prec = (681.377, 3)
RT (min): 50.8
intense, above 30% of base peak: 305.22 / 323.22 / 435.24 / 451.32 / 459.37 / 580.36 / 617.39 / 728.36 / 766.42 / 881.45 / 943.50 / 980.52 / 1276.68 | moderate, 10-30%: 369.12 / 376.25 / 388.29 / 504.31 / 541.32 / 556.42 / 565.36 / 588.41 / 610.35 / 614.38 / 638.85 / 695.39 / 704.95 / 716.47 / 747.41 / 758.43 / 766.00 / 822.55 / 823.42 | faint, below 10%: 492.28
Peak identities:
m/z 305.22: tag ion
m/z 451.32: y1
m/z 580.36: y2
m/z 638.85: b8^2+
m/z 695.39: y3
m/z 766.42: y4
m/z 881.45: y5
m/z 980.52: y6
m/z 1276.68: b8
Top hit: [+304.2071]-ERVMEIVDADEK[+304.2071] (high)
Formula: C75[13C]14H150N18[15N]4O29S
Share of listed intensity explained: 44%
Cleavages seen: 6 of 11
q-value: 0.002
Source protein: FACT complex subunit SPT16 (SUPT16H, Q9Y5B9)
Organism: Homo sapiens
Neutral mass: 2041.109 Da
Residues the ladder does not order: E1-I6

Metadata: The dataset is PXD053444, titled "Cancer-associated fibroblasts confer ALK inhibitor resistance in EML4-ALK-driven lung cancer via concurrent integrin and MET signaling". The sample was obtained from Homo sapiens. The digestion used trypsin. MS instrument: Q Exactive.